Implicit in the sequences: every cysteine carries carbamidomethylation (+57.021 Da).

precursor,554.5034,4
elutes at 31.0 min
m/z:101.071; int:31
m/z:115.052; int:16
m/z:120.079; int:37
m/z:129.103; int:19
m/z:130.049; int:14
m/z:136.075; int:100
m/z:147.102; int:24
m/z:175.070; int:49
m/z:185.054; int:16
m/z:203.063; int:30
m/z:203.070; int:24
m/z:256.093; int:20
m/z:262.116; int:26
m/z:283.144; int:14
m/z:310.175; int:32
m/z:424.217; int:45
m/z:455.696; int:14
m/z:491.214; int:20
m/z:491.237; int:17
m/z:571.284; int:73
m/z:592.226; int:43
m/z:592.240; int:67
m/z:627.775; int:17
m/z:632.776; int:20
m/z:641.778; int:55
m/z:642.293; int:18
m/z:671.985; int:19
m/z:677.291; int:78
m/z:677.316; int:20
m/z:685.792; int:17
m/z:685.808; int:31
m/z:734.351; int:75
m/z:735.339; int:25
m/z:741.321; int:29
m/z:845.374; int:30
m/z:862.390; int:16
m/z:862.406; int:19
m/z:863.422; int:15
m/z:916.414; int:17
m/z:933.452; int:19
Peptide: DSAGCSKPHNEVAQYFNYK
Match confidence: 0.90
Competing matches: none
Elemental formula: C96H139N27O32S; Error: +2.0 ppm; Share of listed intensity explained: 72%; Order not fixed by the main ion series: D1-S2, A3-E11, Y18-K19
Annotation: 101.071: Q immonium, 120.079: F immonium, 129.103: y1-H2O, 136.075: Y immonium, 175.070: a2, 185.054: b2-H2O, 203.063: b2, 256.093: b3-H2O, 262.116: internal-FN, 310.175: y2, 424.217: y3, 571.284: y4, 592.240: b11²⁺, 632.776: b12-H2O²⁺, 641.778: b12²⁺, 677.291: b13²⁺, 734.351: y5, 741.321: b14²⁺, 845.374: y6-NH3, 862.406: y6, 863.422: y6 M+1, 916.414: y7-NH3, 933.452: y7

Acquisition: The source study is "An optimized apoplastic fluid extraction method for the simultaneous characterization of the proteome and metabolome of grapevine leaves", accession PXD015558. The sample was obtained from Vitis vinifera. The study optimises a vacuum-infiltration-centrifugation method to extract apoplastic fluid from grapevine leaves for simultaneous proteome and metabolome profiling. Two cultivars, Trincadeira and Regent, were sampled from clonal plants. Proteins were fractionated by 1D gel and digested in-gel. Apoplastic fluid from vacuum-infiltrated leaves; proteins precipitated with ammonium acetate in methanol, separated by 1D gel into two fractions, in-gel trypsin digestion; nanoLC425 Eksigent coupled to a TripleTOF 6600, search against NCBI Vitis vinifera. Sample details: material: leaf apoplastic fluid; extract: apoplastic proteins, methanol/ammonium acetate precipitated, in-gel trypsin digest. Digestion was done with trypsin. The measurements were made on TripleTOF 6600.